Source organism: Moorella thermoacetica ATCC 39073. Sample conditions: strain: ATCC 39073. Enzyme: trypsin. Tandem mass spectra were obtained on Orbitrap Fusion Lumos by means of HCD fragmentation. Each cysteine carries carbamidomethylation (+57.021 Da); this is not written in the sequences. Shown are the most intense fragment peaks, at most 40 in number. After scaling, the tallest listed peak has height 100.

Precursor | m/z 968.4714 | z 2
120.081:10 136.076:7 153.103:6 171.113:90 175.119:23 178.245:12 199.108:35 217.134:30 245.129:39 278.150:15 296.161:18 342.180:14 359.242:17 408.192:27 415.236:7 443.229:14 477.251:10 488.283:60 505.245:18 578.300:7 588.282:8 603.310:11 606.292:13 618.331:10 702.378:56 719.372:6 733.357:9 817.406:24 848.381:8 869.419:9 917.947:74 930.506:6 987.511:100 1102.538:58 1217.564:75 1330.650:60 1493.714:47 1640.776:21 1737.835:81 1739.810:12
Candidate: TPPFYIDDGIDVDEALR [99%]
Mods: none
Calculated monoisotopic mass: 1934.9262 Da
Mass error: +1.1 ppm
Intensity explained: 95%
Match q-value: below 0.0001
Order not fixed by the main ion series: G9-I10, A15-L16
Explained peaks:
987.511	y9
171.113	a2
1737.835	y15
1217.564	y11
917.947	y16(2+)
488.283	y4
1330.650	y12
1102.538	y10
702.378	y6
1493.714	y13
245.129	PF internal
199.108	b2
217.134	PF-CO internal
408.192	PFY internal
817.406	y7
175.119	y1
1640.776	y14
505.245	PPFY internal
296.161	b3
359.242	y3
278.150	b3-H2O
342.180	PPF internal
443.229	b4
606.292	b5
603.310	y5
120.081	immonium F
618.331	PPFYI internal
869.419	y15(2+)
733.357	PPFYID internal
588.282	b5-H2O
136.076	immonium Y
578.300	a5
415.236	a4
719.372	b6